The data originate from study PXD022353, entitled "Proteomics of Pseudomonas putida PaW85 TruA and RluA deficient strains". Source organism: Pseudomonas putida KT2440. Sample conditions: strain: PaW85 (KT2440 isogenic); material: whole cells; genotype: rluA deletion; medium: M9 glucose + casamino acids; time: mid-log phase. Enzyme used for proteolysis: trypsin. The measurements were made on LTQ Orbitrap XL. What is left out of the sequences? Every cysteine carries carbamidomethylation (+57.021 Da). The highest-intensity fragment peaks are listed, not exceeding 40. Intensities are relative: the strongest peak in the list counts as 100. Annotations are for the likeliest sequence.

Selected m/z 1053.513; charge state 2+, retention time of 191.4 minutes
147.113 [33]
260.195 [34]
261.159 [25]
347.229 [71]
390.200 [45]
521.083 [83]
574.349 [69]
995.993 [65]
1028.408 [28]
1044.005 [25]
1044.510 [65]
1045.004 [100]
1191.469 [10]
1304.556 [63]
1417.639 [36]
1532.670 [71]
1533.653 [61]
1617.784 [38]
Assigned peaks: 147.113 = y1; 260.195 = y2; 347.229 = y3; 574.349 = y5; 995.993 = y16 2+; 1028.408 = b8; 1191.469 = b9; 1304.556 = b10; 1417.639 = b11; 1532.670 = b12; 1044.510 = p-H2O 2+; 1045.004 = p-NH3 2+
Potential peptides: {"DYNNSRYDYILDNLSLK": "weak, 50%", "DYNNSRYDYIIDNLSLK": "weak, 50%"}
Leucine and isoleucine cannot be told apart here.